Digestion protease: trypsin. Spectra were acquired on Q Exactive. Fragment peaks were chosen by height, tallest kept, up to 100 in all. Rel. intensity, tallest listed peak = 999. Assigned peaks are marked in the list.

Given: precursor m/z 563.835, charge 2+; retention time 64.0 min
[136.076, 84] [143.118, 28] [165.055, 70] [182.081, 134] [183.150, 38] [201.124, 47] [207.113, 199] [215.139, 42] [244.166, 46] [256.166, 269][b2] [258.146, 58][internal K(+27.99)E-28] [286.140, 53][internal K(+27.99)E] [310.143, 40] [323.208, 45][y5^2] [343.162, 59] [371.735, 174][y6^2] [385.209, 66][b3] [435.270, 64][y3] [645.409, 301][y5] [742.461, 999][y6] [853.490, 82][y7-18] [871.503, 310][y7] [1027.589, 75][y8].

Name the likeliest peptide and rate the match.
VK(+27.99)EPPIFIR [strong, 85%]; alternatively something else [very weak, 15%]

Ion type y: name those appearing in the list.
y3, y5, y6, y7 and y8.

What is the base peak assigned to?
The ion at m/z 742.461 is y6, corresponding to the last 6 residues (PPIFIR), charge 1+.

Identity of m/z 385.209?
The ion at m/z 385.209 is b3, corresponding to the first 3 residues (VKE), charge 1+.

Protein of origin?
Titin (Ttn, A2ASS6), residues 5839 to 5847.